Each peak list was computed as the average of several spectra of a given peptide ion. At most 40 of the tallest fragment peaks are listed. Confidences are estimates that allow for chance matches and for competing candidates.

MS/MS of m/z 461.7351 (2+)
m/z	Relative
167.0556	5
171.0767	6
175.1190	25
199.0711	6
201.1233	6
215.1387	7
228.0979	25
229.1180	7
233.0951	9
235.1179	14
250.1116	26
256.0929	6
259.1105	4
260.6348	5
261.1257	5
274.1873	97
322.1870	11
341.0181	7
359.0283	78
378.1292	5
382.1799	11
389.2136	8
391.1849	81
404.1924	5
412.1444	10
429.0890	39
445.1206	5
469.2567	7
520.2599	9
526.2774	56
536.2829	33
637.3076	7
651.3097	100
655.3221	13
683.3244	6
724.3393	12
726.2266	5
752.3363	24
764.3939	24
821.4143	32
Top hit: TGIDFDVR
Certainty: near certain, 99%
Other candidates: none found
Mods: none; Formula: C40H63N11O14; Calculated mass: 921.4556 Da; Intensity explained: 38%; Backbone bonds with an ion: 7 of 7; Protein's organism: Escherichia coli; Residues whose order the peaks leave open: none
Interpreted peaks: 651.3097 is y5, 274.1873 is y2, 536.2829 is y4, 821.4143 is y7, 175.1190 is y1, 764.3939 is y6, 389.2136 is y3, 378.1292 is int DFD

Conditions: Derived from Escherichia coli. The fragmentation method was HCD.